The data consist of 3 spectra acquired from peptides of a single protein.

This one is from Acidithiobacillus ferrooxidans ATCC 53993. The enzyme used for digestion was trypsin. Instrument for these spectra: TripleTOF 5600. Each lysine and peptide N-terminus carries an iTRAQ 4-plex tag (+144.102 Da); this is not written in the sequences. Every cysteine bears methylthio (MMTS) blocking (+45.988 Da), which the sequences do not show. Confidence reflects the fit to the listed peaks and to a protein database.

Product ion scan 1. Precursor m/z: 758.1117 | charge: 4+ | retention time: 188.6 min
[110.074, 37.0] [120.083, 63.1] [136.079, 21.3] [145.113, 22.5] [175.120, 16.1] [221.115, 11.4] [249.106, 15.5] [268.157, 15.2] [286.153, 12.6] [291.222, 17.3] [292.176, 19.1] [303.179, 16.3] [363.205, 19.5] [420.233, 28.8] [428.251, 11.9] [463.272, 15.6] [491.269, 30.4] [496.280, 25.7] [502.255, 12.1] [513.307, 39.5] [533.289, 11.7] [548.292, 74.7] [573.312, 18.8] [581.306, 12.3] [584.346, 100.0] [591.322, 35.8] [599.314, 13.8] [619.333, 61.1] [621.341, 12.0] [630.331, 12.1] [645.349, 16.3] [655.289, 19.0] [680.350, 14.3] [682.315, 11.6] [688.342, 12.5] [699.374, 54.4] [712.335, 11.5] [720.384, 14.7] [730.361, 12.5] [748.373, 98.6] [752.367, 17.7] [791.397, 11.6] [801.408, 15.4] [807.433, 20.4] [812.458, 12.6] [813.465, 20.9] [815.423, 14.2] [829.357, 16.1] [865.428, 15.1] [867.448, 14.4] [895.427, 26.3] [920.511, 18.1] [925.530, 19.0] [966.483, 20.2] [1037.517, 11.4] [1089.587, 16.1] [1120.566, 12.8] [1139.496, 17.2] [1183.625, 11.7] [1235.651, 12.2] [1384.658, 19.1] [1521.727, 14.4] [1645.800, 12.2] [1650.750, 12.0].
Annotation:
y(5): 584.35
b(7): 748.37
b(5): 548.29
immonium F: 120.08
b(6): 619.33
y(6): 699.37
y(4): 513.31
immonium H: 110.07
b(4): 491.27
b(3): 420.23
b(8): 895.43
y(4)-NH3: 496.28
immonium Y: 136.08
b(9): 966.48
b(1): 292.18
y(11): 1384.66
y(8): 925.53
y(12)-H2O^2: 752.37
y(2): 303.18
y(1): 175.12
y(8)^2: 463.27
y(12): 1521.73
a(8): 867.45
b(11)-H2O: 1120.57
y(2)-NH3: 286.15
y(7): 812.46
b(7)-H2O: 730.36
y(10): 1235.65
b(15): 1645.80
y(13): 1650.75
y(18)^3: 712.34
b(10): 1037.52
Best candidate: FAGAGAEFAATLQEHCFYLLDAPIQR (0.99)

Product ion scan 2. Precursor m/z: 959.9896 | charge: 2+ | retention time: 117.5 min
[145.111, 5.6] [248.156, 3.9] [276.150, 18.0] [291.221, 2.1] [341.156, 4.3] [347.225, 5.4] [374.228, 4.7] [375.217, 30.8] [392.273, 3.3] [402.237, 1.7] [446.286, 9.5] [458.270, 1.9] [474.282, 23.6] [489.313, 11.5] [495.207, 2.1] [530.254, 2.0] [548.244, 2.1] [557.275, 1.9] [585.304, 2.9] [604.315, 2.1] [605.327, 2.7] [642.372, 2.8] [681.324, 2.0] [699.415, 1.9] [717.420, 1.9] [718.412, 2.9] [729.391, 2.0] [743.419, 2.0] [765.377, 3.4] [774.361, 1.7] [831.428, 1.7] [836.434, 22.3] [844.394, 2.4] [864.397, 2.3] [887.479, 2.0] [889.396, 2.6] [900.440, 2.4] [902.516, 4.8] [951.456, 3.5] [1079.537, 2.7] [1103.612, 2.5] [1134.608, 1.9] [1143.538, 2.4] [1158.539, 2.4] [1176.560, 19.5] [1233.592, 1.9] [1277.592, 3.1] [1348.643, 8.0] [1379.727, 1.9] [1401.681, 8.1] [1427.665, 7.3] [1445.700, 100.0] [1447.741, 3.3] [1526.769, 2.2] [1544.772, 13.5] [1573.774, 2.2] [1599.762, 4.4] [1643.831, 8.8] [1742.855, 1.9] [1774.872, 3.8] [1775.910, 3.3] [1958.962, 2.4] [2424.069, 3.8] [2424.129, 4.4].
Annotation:
y(12): 1445.70
b(2): 375.22
b(3): 474.28
y(6): 836.43
y(9): 1176.56
b(1): 276.15
y(13): 1544.77
a(3): 446.29
y(14): 1643.83
y(11): 1348.64
a(2): 347.23
a(1): 248.16
y(7): 951.46
y(10): 1277.59
y(4)-NH3: 585.30
b(5): 642.37
y(8): 1079.54
y(9)-H2O: 1158.54
y(13)-H2O: 1526.77
b(6): 743.42
Best candidate: MVVPATPQDAYWQLR (0.99)

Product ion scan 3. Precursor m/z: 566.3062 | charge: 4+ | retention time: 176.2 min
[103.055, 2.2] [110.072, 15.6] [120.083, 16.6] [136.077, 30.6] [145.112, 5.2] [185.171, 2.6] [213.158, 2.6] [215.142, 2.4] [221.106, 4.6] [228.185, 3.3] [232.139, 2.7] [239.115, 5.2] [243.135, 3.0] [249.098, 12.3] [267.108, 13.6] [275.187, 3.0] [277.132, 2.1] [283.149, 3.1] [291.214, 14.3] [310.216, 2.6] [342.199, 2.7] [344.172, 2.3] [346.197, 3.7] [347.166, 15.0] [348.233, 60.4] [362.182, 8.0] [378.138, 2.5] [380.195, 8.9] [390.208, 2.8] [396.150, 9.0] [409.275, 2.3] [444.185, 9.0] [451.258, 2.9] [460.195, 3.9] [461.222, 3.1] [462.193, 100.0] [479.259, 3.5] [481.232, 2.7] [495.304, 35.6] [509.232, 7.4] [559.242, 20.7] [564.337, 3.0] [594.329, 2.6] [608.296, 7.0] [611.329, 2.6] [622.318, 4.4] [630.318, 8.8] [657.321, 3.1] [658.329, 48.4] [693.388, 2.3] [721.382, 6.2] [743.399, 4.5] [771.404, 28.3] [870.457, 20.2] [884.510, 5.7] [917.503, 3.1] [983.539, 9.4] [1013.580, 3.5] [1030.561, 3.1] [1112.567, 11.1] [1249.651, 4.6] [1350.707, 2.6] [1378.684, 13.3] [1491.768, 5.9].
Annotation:
b(3): 462.19
y(2): 348.23
b(5): 658.33
y(3): 495.30
immonium Y: 136.08
b(6): 771.40
b(4): 559.24
b(7): 870.46
immonium F: 120.08
immonium H: 110.07
b(2): 347.17
y(1): 291.21
internal EH: 267.11
b(11): 1378.68
internal EH-H2O: 249.10
b(9): 1112.57
b(8): 983.54
internal EHE: 396.15
b(3)-H2O: 444.19
a(5): 630.32
internal LEHE: 509.23
b(12): 1491.77
b(10): 1249.65
a(6): 743.40
internal VLEH: 479.26
y(7): 1013.58
internal VLE: 342.20
b(1): 232.14
internal VI: 213.16
internal EHE-H2O: 378.14
Best candidate: SDDPVIVLEHELLYFGK (0.99)

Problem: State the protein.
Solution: Alpha-ketoacid dehydrogenase subunit beta (DN052_00380, A0A2W1K3X8).

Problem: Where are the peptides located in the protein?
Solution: MVVPATPQDAYWQLR (145-159), SDDPVIVLEHELLYFGK (164-180), FAGAGAEFAATLQEHCFYLLDAPIQR (265-290).

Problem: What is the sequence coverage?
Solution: That is 58 of 330 residues, so 18%.